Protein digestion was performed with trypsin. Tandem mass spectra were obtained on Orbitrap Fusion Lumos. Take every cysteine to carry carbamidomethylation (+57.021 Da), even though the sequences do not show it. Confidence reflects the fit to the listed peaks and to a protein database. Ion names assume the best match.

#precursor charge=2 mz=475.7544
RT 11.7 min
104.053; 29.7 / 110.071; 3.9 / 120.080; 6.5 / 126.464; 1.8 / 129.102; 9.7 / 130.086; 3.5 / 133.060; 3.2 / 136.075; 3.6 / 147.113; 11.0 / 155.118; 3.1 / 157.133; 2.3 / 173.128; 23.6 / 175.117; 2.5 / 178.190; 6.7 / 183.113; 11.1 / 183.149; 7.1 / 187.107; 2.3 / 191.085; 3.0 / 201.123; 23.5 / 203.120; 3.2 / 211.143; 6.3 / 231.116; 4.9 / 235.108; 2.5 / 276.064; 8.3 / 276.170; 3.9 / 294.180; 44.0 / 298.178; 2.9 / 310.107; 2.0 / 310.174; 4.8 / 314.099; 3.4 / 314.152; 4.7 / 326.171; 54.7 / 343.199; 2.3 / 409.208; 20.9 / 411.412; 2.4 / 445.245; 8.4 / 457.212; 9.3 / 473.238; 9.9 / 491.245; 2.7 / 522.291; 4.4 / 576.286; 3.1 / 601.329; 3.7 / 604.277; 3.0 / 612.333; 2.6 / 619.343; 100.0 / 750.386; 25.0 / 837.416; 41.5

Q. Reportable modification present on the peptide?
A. No.

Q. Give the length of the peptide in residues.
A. It has 8 residues.

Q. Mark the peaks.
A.
mz,ion
147.113,y1
294.180,y2
409.208,y3
522.291,y4
619.343,y5
310.174,y5^2
750.386,y6
837.416,y7
201.123,b2
129.102,y1-18
130.086,y1-17
276.170,y2-18
601.329,y5-18
183.113,b2-18
314.152,b3-18
173.128,a2
183.149,internal PL-28
211.143,internal PL
326.171,internal PLD
457.212,internal MPLD
473.238,internal PLDF
104.053,imm(M)
120.080,imm(F)

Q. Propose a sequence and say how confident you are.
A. ISMPLDFK (0.99)

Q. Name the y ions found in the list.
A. y1, y2, y3, y4, y5, y6 and y7.